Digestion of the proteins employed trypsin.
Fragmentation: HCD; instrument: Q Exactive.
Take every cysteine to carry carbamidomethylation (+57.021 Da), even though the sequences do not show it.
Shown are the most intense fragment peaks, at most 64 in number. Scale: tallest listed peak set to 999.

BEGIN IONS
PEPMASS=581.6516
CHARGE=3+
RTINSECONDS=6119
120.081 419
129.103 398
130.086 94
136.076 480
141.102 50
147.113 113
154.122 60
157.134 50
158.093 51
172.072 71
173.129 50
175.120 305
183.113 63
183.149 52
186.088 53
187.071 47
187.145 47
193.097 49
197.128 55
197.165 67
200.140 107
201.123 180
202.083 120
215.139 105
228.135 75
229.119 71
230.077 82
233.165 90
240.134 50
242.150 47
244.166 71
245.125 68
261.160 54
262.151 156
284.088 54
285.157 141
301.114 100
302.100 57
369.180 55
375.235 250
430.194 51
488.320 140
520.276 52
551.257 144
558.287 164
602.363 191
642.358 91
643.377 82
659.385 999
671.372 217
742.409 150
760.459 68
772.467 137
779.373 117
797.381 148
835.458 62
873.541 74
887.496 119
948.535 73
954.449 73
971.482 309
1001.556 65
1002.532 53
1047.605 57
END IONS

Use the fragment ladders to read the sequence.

Precursor (3+) at m/z 581.6516: neutral mass 1741.933 Da.

y ladder (C-terminus first), start = water + proton (19.018):
y1 175.120: +156.102 = R
y2 262.151: +87.031 = S
y3 375.235: +113.084 = L/I
y4 488.320: +113.085 = L/I
y5 602.363: +114.043 = N
y6 659.385: +57.022 = G
y7 772.467: +113.082 = L/I
y8 887.496: +115.029 = D
From the last y ion to the intact peptide (MH+): 855.44 = a stretch of undetermined residues

The b series is read from the N-terminus and starts from a proton (1.007):
b(n) 558.287: +557.280 = a stretch of undetermined residues
b(n) 671.372: +113.085 = L/I
b(n) 742.409: +71.037 = A
b(n) 971.482: +229.073 = perhaps D + N (order unknown)

From b 742.409, y 887.496 and the neutral mass: 114.04 = N

These steps get as far as [557.280 Da]LANDLGNLLSR, leaving the gaps open. Read L as L or I.

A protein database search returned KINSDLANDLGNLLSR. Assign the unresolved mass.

557.280 = KINSD (calculated 557.281)
Calculated mass 1741.932 Da; observed 1741.933 Da.

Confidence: very high
Fragment assignments:
y1-NH3 158.093
int. GN 172.072
int. LS-CO 173.129
y1 175.120
int. LS-H2O 183.113
int. AN 186.088
int. IN-CO 200.140
int. LS 201.123
int. NS 202.083
int. IN 228.135
int. DL 229.119
int. ND 230.077
y2-NH3 245.125
y2 262.151
int. LGN 285.157
int. AND 301.114
y3 375.235
int. INSD 430.194
y4 488.320
b5 558.287
y5 602.363
y6-NH3 642.358
a6 643.377
y6 659.385
b6 671.372
b7 742.409
y7 772.467
y8 887.496
b9-NH3 954.449
b9 971.482